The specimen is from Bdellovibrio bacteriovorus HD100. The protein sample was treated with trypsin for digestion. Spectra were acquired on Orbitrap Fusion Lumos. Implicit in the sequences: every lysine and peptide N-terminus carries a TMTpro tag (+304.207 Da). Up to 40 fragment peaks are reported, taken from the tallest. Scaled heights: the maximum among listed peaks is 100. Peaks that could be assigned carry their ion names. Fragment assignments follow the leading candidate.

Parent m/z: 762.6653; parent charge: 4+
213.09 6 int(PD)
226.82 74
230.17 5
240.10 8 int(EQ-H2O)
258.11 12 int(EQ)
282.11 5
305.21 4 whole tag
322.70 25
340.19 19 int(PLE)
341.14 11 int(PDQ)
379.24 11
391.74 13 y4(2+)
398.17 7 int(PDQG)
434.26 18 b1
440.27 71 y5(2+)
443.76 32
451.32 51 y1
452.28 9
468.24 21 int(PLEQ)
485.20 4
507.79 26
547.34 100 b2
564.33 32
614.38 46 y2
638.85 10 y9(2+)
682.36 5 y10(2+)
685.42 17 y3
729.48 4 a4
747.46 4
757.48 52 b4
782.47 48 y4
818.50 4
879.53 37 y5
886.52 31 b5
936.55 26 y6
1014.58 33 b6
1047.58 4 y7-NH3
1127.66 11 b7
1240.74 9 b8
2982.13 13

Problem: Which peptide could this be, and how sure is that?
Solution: EIPLEQLLIESDSPDQGPPAYK
Match probability: 0.99
Close rivals: nothing close

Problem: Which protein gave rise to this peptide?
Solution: Hydrolase, TatD family (Bd2355, Q6MKN3), residues 202 to 223.